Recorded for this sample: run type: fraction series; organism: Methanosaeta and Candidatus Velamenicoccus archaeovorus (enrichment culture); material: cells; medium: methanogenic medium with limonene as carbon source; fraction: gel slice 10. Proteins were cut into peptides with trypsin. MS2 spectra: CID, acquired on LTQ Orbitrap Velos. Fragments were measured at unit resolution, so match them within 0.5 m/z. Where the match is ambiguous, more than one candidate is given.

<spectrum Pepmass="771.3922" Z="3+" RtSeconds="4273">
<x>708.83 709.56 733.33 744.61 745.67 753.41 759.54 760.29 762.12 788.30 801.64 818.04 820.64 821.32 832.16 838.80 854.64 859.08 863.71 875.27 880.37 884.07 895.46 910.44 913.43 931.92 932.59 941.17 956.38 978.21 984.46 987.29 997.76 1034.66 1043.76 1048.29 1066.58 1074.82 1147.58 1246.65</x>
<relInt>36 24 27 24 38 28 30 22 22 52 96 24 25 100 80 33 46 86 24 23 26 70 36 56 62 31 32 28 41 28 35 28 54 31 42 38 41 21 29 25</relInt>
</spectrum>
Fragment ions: y7 (733.33), y8 (880.37), b17^2+ (941.17), y18-H2O^2+ (978.21), b9 (984.46), y18^2+ (987.29), b18^2+ (997.76), y19^2+ (1043.76), b19^2+ (1048.29), y10 (1066.58), b20-H2O^2+ (1074.82), b10 (1147.58), b11 (1246.65)
What it could be:
1) ILIIDDDADYVDAM[Oxidation]STLLTAK (0.90)
Mods: oxidation on M14
Chemical formula: C101H166N22O37S
Error: +1.8 ppm
Bond coverage: 10 of 20
Precursor neutral mass: 2311.155 Da
Order taken from the database: I4-D9, D12-A13, S15-L17, A20-K21